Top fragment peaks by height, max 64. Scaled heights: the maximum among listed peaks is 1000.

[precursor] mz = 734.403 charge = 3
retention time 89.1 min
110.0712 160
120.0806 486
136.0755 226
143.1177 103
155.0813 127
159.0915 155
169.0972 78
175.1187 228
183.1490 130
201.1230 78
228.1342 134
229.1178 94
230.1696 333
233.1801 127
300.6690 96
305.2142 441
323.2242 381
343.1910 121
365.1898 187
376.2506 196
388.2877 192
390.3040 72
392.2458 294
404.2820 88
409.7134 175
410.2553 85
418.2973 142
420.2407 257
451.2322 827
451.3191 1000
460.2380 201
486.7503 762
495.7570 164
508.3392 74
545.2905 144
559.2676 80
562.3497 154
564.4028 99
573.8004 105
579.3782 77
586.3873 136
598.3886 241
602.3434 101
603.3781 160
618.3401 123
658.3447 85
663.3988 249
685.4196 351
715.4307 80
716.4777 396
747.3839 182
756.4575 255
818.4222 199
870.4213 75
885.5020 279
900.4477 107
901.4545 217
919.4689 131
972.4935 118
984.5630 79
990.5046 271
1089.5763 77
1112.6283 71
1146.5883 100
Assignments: {"451.3191": "y1 +K(tmtpro)", "598.3886": "y2 +F", "685.4196": "y3 +S", "756.4575": "y4 +A", "885.5020": "y5 +E", "984.5630": "y6 +V", "1112.6283": "y8 +GA", "420.2407": "b1 +(tmtpro)-D", "618.3401": "b3 +PT", "747.3839": "b4 +E", "818.4222": "b5 +A", "919.4689": "b6 +T", "990.5046": "b7 +A", "1089.5763": "b8 +V", "1146.5883": "b9 +G", "901.4545": "b6-H2O", "972.4935": "b7-H2O", "392.2458": "a1", "228.1342": "internal AVG", "120.0806": "imm. F", "305.2142": "whole tag"}
Best candidate: (tmtpro)-DPTEATAVGAVEASFK(tmtpro) 0.99
Modified residues: a TMTpro tag on the N-terminus and a TMTpro tag on K16; Molecular formula: C85[13C]14H159N19[15N]4O32; Calculated mass: 2200.1873 Da; Share of listed intensity explained: 41%; Bonds covered: 14 of 15; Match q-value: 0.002; From protein: Pyruvate kinase PKM (PKM, P14618); Position in protein: 407-422; Observed mass: 2200.187 Da; Order not shown by the fragments: P2-T3

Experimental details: The sample was sourced from Homo sapiens. Peptides were generated by digestion with trypsin. The fragmentation method was HCD, and the measurements were made on Orbitrap Exploris 480.